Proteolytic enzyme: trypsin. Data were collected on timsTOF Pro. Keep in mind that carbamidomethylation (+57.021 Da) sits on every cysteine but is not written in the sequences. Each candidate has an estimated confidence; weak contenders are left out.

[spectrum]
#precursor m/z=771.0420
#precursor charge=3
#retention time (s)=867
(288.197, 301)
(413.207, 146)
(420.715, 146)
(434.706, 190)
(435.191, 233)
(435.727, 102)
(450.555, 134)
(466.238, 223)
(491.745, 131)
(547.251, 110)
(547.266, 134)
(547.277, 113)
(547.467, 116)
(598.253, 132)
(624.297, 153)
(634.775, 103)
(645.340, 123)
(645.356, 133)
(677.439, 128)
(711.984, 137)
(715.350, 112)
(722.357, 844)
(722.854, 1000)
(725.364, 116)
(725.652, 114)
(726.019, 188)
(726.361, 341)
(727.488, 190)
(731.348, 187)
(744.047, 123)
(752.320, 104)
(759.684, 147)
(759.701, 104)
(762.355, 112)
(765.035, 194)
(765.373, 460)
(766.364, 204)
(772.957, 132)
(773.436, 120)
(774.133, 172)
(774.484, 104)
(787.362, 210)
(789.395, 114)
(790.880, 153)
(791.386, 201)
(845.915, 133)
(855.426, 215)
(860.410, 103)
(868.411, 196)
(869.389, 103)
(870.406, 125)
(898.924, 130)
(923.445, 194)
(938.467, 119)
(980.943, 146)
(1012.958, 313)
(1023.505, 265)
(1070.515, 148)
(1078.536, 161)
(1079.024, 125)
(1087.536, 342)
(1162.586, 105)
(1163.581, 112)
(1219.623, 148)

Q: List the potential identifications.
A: HQSLHQHPQGPQFGSEVELR (confident, 99%)

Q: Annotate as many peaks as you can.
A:
722.854 → y13++ M+1
722.357 → y13++
765.373 → precursor-NH3+++
1087.536 → y19++
288.197 → y2+
1023.505 → y18++
466.238 → b4+
791.386 → y14++ M+1
868.411 → b7+
765.035 → precursor-H2O+++
923.445 → y16++
434.706 → b7++
731.348 → b6+
1078.536 → y19-H2O++
624.297 → b11++
790.880 → y14++
547.266 → b9++
645.356 → y5+
845.915 → y15-H2O++
1079.024 → y19-NH3++
789.395 → y7+
715.350 → y6-NH3+

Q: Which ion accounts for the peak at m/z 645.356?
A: m/z 645.356 represents y5+, namely the last 5 residues (EVELR), charge 1+.

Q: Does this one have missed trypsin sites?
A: None.

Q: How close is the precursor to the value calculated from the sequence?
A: A theoretical m/z of 771.0491 puts the error at -9.2 ppm.